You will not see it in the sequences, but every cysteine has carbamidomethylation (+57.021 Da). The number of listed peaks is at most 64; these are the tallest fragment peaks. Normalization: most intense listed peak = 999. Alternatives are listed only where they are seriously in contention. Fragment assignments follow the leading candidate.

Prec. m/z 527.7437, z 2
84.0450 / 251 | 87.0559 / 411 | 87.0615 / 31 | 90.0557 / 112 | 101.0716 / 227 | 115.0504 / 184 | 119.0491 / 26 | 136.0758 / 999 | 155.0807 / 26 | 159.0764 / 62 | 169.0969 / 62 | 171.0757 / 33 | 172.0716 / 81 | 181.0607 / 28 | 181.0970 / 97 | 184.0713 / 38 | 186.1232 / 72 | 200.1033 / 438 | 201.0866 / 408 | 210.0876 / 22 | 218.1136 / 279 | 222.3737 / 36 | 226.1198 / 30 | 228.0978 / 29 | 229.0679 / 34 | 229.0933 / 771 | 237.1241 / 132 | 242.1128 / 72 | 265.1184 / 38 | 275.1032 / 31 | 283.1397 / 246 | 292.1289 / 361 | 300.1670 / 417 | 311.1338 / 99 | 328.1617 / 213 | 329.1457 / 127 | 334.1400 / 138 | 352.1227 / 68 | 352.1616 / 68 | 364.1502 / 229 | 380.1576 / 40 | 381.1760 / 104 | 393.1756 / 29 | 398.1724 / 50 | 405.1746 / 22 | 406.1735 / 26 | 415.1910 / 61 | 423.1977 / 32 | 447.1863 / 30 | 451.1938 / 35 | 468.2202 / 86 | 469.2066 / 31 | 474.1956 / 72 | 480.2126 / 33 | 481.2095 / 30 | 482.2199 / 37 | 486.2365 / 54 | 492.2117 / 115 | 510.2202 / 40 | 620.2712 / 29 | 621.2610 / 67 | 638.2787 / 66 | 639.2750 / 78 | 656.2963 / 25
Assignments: 84.0450 is Imm-Q-NH3, 87.0559 is a2, 90.0557 is y1, 101.0716 is Imm-Q, 115.0504 is b2, 136.0758 is Imm-Y, 159.0764 is SA internal, 172.0716 is GN internal, 200.1033 is y2-H2O, 201.0866 is y2-NH3, 218.1136 is y2, 229.0933 is b3, 237.1241 is TY-CO internal, 265.1184 is TY internal, 292.1289 is YQ internal, 300.1670 is a4, 311.1338 is b4-NH3, 328.1617 is b4, 364.1502 is y3-NH3, 381.1760 is y3, 393.1756 is TYQ internal, 398.1724 is b5-NH3, 415.1910 is b5, 468.2202 is b6-H2O, 469.2066 is b6-NH3, 480.2126 is STYQ internal, 482.2199 is y4, 486.2365 is b6, 656.2963 is b8-H2O
What it could be:
  GGNVSASTYQA [high, 99%]
Bond coverage: 9 of 10 | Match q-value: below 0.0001 | Observed mass: 1053.473 Da

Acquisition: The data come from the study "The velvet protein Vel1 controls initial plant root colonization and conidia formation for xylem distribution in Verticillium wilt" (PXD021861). The sample material stems from Verticillium dahliae JR2. For digestion, trypsin was used. What were the spectra measured on? Q Exactive HF. The peak lists were processed by MaxQuant, which moves fragments of known charge to their 1+ m/z.